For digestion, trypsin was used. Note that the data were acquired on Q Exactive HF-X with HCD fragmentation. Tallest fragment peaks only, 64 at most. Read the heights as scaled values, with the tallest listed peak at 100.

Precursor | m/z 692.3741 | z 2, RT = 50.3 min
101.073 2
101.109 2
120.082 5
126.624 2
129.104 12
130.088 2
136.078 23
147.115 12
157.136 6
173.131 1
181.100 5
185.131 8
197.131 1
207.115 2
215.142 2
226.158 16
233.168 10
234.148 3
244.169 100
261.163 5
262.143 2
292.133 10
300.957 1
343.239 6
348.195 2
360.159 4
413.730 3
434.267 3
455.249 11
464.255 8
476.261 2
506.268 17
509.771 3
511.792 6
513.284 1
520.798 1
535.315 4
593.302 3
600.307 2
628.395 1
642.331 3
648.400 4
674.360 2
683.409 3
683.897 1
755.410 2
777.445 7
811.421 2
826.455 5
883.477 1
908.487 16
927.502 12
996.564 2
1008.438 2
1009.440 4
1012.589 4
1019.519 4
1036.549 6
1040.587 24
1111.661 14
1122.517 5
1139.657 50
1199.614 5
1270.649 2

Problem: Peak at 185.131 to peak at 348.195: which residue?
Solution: The residue mass of tyrosine (Y) is 163.063, which matches the gap of 163.064.

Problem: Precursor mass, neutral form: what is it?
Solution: 1382.734 Da [(m/z − 1.00728) × 2].

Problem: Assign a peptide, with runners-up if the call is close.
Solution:
1) LAYQMELTSLSK	confident, 99%

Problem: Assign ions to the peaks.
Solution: y1 +K (147.115) | y2 +S (234.148) | y4 +SL (434.267) | y5 +T (535.315) | y6 +L (648.400) | y7 +E (777.445) | y8 +M (908.487) | y9 +Q (1036.549) | y10 +Y (1199.614) | y10 2+ (600.307) | y11 +A (1270.649) | b2 +LA (185.131) | b3 +Y (348.195) | b4 +Q (476.261) | y1-H2O (129.104) | y1-NH3 (130.088) | y9-NH3 (1019.519) | y9-H2O 2+ (509.771) | a2 (157.136) | immonium Q (101.073) | immonium K (101.109) | immonium Y (136.078)

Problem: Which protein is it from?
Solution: BMC domain-containing protein (RAK27_04070, A0AAW9K267, Carnobacterium maltaromaticum), residues 147 to 158.

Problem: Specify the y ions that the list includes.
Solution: y1, y2, y4, y5, y6, y7, y8, y9, y10 and y11.

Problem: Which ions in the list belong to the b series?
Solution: b2, b3 and b4.

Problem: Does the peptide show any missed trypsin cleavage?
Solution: There are none.